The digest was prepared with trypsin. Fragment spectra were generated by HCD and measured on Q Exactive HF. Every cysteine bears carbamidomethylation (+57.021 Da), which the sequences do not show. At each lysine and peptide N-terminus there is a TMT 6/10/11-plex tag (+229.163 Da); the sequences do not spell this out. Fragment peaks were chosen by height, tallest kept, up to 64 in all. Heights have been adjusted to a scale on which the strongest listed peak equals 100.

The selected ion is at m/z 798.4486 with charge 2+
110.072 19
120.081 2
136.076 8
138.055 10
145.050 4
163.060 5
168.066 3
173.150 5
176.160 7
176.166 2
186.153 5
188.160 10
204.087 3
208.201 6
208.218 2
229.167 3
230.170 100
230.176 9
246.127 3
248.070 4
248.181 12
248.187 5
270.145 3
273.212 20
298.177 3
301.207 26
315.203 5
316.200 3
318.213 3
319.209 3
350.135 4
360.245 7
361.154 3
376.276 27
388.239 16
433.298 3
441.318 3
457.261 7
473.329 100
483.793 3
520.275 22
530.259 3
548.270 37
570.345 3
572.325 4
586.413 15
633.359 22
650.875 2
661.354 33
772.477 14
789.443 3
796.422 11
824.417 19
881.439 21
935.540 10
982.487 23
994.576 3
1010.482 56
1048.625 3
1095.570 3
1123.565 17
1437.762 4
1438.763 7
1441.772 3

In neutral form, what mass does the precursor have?
Using (m/z − 1.00728) × 2, the mass is 1594.883 Da.

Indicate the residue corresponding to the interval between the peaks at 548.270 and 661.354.
A gap of 113.084 fits leucine or isoleucine (L/I), residue mass 113.084.

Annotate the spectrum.
376.28 y1 +K; 473.33 y2 +P; 586.41 y3 +L; 772.48 y5 +GQ[+0.9840]; 935.54 y6 +Y; 1048.63 y7 +L; 301.21 b1 +A; 388.24 b2 +S; 548.27 b3 +C; 661.35 b4 +L; 824.42 b5 +Y; 881.44 b6 +G; 1010.48 b7 +Q[+0.9840]; 1123.57 b8 +L; 530.26 b3-H2O; 273.21 a1; 360.25 a2; 520.28 a3; 633.36 a4; 796.42 a5; 982.49 a7; 1095.57 a8; 789.44 parent-H2O²⁺; 248.07 SC internal; 350.14 YGQ[+0.9840] internal; 361.15 SCL internal; 136.08 imm(Y); 230.17 cleaved tag

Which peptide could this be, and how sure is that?
* ASCLYGQ[+0.9840]LPK [99%]

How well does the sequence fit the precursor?
That is an error of +2.0 ppm, since the calculated m/z is 798.4470.